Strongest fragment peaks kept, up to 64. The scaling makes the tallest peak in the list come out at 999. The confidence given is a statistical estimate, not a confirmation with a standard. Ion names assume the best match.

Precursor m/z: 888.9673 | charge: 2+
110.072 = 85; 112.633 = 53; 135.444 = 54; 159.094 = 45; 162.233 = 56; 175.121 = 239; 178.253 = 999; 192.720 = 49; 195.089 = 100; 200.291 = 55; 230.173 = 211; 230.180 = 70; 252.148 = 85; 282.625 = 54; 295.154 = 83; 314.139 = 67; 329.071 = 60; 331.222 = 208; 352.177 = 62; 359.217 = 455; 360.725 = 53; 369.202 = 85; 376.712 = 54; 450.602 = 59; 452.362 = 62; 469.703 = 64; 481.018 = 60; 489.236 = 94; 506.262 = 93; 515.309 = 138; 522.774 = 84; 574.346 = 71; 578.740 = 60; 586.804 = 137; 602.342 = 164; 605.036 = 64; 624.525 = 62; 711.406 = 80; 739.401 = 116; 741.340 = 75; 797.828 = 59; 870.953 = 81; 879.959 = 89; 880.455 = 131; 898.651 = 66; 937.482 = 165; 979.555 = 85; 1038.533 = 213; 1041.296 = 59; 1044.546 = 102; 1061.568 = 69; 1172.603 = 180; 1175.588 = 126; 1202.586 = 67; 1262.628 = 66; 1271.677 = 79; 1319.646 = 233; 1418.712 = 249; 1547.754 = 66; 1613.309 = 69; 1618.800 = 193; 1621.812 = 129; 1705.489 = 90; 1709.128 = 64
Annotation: H immonium at 110.072 | y1 at 175.121 | int HG at 195.089 | cleaved tag at 230.173 | y2-NH3 at 295.154 | a1 at 331.222 | y3-NH3 at 352.177 | b1 at 359.217 | y3 at 369.202 | y4-NH3 at 489.236 | y4 at 506.262 | b3 at 515.309 | b8++ at 522.774 | a4 at 574.346 | b9++ at 586.804 | b4 at 602.342 | a5 at 711.406 | b5 at 739.401 | parent-H2O++ at 879.959 | y7 at 880.455 | y8 at 937.482 | y9 at 1038.533 | b8 at 1044.546 | b9 at 1172.603 | y10 at 1175.588 | y11 at 1262.628 | b10 at 1271.677 | y12 at 1319.646 | y13 at 1418.712
Hits:
- [TMT6plex]-EVGSHTGFQVHGHR [0.99]
PTMs: a TMT 6/10/11-plex tag on the N-terminus | Elemental formula: C74[13C]4H118N25[15N]O22 | Calculated mass: 1775.9019 Da | Precursor mass error: +10.2 ppm | Bond coverage: 12 of 13 | Organism: Desulfitobacterium hafniense | Observed mass: 1775.920 Da

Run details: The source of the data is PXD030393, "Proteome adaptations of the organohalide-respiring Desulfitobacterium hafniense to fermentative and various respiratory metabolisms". This one is from Desulfitobacterium hafniense DCB-2. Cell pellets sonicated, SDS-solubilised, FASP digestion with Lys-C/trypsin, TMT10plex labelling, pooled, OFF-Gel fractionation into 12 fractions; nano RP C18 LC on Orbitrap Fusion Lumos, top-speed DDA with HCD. Cleavage enzyme: trypsin. The peptide ions were fragmented by HCD; the mass spectrometer was Orbitrap Fusion Lumos.